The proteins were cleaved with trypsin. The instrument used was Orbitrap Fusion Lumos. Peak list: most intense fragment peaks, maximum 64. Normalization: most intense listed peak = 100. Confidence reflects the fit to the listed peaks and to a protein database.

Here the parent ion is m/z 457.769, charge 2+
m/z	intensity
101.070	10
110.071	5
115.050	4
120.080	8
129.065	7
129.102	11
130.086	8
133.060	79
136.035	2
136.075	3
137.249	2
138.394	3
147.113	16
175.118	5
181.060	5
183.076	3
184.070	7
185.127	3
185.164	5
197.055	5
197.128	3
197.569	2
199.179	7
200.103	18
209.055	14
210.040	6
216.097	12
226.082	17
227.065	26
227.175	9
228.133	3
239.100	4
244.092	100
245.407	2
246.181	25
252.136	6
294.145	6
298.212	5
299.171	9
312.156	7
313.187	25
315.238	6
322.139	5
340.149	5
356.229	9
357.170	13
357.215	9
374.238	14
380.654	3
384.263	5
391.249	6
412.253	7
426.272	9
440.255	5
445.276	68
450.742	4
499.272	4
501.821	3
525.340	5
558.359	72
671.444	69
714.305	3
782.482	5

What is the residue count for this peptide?
Number of residues: 8.

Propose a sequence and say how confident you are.
DQLLAQVK - 99%

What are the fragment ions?
147.113: y1; 246.181: y2; 374.238: y3; 445.276: y4; 558.359: y5; 671.444: y6; 244.092: b2; 129.102: y1-H2O; 130.086: y1-NH3; 356.229: y3-H2O; 357.215: y3-NH3; 782.482: y7-NH3; 226.082: b2-H2O; 227.065: b2-NH3; 340.149: b3-NH3; 216.097: a2; 185.127: int. LA; 199.179: int. LL-CO; 200.103: int. AQ; 227.175: int. LL; 228.133: int. QV; 298.212: int. LLA; 299.171: int. AQV; 313.187: int. LAQ; 412.253: int. LAQV; 426.272: int. QLLA; 101.070: imm Q

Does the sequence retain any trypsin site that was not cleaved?
None were missed.

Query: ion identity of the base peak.
Peak at m/z 244.092, assigned b2: the first 2 residues (DQ), charge 1+.

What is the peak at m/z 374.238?
What appears at m/z 374.238 is y3, namely the last 3 residues (QVK), charge 1+.

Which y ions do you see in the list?
y1, y2, y3, y4, y5 and y6.